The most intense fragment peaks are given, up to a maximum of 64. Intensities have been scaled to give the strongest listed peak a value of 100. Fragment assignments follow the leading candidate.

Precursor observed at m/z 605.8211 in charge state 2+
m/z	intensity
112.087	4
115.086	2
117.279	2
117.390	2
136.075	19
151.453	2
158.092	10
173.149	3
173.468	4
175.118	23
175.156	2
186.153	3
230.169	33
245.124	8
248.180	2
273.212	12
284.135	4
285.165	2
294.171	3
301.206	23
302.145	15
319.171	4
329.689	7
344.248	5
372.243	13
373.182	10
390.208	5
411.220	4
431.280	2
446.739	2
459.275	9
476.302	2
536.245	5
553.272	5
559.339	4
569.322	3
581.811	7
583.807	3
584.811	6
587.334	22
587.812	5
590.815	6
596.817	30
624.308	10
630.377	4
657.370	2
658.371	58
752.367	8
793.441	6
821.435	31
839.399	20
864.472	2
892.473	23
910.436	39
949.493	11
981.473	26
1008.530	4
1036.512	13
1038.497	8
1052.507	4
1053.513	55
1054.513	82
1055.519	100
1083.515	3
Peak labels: 112.087 -> immonium R-NH3; 136.075 -> immonium Y; 158.092 -> y(1)-NH3+; 175.118 -> y(1)+; 230.169 -> cleaved tag; 245.124 -> y(2)-NH3+; 273.212 -> a(1)+; 301.206 -> b(1)+; 302.145 -> y(3)-NH3+; 319.171 -> y(3)+; 344.248 -> a(2)+; 372.243 -> b(2)+; 373.182 -> y(4)-NH3+; 390.208 -> y(4)+; 431.280 -> a(3)+; 459.275 -> b(3)+; 536.245 -> y(5)-NH3+; 553.272 -> y(5)+; 559.339 -> a(4)+; 569.322 -> b(4)-H2O+; 587.334 -> b(4)+; 596.817 -> p-H2O++; 624.308 -> y(6)+; 630.377 -> a(5)+; 658.371 -> b(5)+; 752.367 -> y(7)+; 793.441 -> a(6)+; 821.435 -> b(6)+; 839.399 -> y(8)+; 864.472 -> a(7)+; 892.473 -> b(7)+; 910.436 -> y(9)+; 949.493 -> b(8)+
Assignment: (tmt)-AASQAYAGSR
Probability correct: 99%
Intensity explained: 56%; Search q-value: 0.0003; Protein: Peptidase S33 tripeptidyl aminopeptidase-like C-terminal domain-containing protein (CTHT_0019240, G0S310); Location: 479-488; Taxon: Chaetomium thermophilum; Observed mass: 1209.628 Da; Order not fixed by the main ion series: none

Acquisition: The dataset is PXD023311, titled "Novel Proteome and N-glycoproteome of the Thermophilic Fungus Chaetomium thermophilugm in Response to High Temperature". The analysed material came from Thermochaetoides thermophila. Experimental condition: strain: CGMCC 3.17990; material: mycelium; medium: CCM medium; time: 3 days growth; temperature: 30, 50 and 55 °C mixed in one TMT set; fraction: 8. Digestion: trypsin. Acquisition details: instrument Q Exactive Plus, fragmentation HCD.